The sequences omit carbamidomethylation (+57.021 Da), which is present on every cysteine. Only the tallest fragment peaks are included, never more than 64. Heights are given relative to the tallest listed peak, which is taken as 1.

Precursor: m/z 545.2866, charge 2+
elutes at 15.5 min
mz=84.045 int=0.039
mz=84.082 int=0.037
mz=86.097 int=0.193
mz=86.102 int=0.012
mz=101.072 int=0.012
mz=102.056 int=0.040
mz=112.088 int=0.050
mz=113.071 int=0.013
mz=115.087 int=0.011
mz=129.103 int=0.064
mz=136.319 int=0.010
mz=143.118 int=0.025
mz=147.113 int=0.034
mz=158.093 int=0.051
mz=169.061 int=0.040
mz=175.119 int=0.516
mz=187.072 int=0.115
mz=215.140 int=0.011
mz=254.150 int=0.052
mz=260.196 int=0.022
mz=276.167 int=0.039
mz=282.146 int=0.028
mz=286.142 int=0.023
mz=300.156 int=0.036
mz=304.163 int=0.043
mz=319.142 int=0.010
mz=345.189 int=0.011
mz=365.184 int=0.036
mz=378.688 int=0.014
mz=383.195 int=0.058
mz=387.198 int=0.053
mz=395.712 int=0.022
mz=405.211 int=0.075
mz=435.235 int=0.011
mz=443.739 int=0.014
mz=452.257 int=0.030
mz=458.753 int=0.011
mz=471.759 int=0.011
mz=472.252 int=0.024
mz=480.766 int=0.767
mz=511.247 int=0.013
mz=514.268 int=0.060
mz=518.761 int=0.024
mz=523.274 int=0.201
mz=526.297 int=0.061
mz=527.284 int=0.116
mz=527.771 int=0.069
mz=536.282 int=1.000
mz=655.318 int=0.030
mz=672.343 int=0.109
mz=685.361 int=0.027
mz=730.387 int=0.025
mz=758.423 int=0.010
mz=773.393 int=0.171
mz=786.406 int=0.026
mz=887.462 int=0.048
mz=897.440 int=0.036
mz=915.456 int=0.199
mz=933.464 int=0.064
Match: EGLTQRTER
Confidence: very strong, 99%
Modifications: none | Organism: Mus musculus | Measured neutral mass: 1088.559 Da
Assigned peaks:
mz=84.045 int=0.039 "E-H2O immonium"
mz=84.082 int=0.037 "?"
mz=86.097 int=0.193 "L/I immonium"
mz=86.102 int=0.012 "?"
mz=101.072 int=0.012 "Q immonium"
mz=102.056 int=0.040 "a1+"
mz=112.088 int=0.050 "R-NH3 immonium"
mz=113.071 int=0.013 "?"
mz=115.087 int=0.011 "?"
mz=129.103 int=0.064 "?"
mz=136.319 int=0.010 "?"
mz=143.118 int=0.025 "?"
mz=147.113 int=0.034 "?"
mz=158.093 int=0.051 "y1-NH3+"
mz=169.061 int=0.040 "b2-H2O+"
mz=175.119 int=0.516 "y1+"
mz=187.072 int=0.115 "b2+"
mz=215.140 int=0.011 "internal LT"
mz=254.150 int=0.052 "?"
mz=260.196 int=0.022 "?"
mz=276.167 int=0.039 "?"
mz=282.146 int=0.028 "b3-H2O+"
mz=286.142 int=0.023 "?"
mz=300.156 int=0.036 "b3+"
mz=304.163 int=0.043 "y2+"
mz=319.142 int=0.010 "?"
mz=345.189 int=0.011 "y5++"
mz=365.184 int=0.036 "?"
mz=378.688 int=0.014 "?"
mz=383.195 int=0.058 "b4-H2O+"
mz=387.198 int=0.053 "y3-H2O+"
mz=395.712 int=0.022 "y6++"
mz=405.211 int=0.075 "y3+"
mz=435.235 int=0.011 "?"
mz=443.739 int=0.014 "y7-NH3++"
mz=452.257 int=0.030 "y7++"
mz=458.753 int=0.011 "?"
mz=471.759 int=0.011 "y8-H2O++"
mz=472.252 int=0.024 "y8-NH3++"
mz=480.766 int=0.767 "y8++"
mz=511.247 int=0.013 "b5-H2O+"
mz=514.268 int=0.060 "?"
mz=518.761 int=0.024 "?"
mz=523.274 int=0.201 "?"
mz=526.297 int=0.061 "?"
mz=527.284 int=0.116 "?"
mz=527.771 int=0.069 "?"
mz=536.282 int=1.000 "precursor-H2O++"
mz=655.318 int=0.030 "?"
mz=672.343 int=0.109 "y5-NH3+"
mz=685.361 int=0.027 "b6+"
mz=730.387 int=0.025 "?"
mz=758.423 int=0.010 "?"
mz=773.393 int=0.171 "y6-NH3+"
mz=786.406 int=0.026 "b7+"
mz=887.462 int=0.048 "a8+"
mz=897.440 int=0.036 "b8-H2O+"
mz=915.456 int=0.199 "b8+"
mz=933.464 int=0.064 "?"

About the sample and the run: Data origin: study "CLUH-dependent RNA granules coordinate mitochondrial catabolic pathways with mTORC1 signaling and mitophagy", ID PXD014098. Organism: Mus musculus. Proteins extracted in 4% SDS, acetone precipitated, reduced/alkylated, LysC/trypsin digested, SDB-RPS StageTip desalted; Easy nLC 1000 with 50 cm C18 column, 240 min gradient, Q Exactive Plus DDA top10 HCD; MaxQuant LFQ. Conditions of this sample: material: primary hepatocytes; genotype: liver-specific Cluh knockout. Proteolytic enzyme: trypsin. Fragmentation was carried out by HCD.